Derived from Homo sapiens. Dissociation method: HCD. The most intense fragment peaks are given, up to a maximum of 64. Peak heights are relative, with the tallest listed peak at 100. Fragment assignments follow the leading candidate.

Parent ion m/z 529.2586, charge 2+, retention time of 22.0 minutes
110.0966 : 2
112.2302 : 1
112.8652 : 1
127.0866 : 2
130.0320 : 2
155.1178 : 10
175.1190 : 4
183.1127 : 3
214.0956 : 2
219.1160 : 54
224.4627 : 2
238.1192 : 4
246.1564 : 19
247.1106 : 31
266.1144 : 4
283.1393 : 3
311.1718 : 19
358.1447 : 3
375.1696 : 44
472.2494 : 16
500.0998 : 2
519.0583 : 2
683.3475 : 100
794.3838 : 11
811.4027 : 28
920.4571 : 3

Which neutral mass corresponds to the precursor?
1056.503 Da = 2 × (m/z − 1.00728).

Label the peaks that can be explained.
175.1190 is y1 | 246.1564 is y2 | 472.2494 is y4 | 683.3475 is y6 | 811.4027 is y7 | 247.1106 is b2 | 375.1696 is b3 | 794.3838 is y7-17 | 183.1127 is b2-64 | 311.1718 is b3-64 | 358.1447 is b3-17 | 219.1160 is a2

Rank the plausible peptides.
{"M[+15.9949]VQPNPEAR": 0.99}

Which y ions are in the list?
y1, y2, y4, y6 and y7.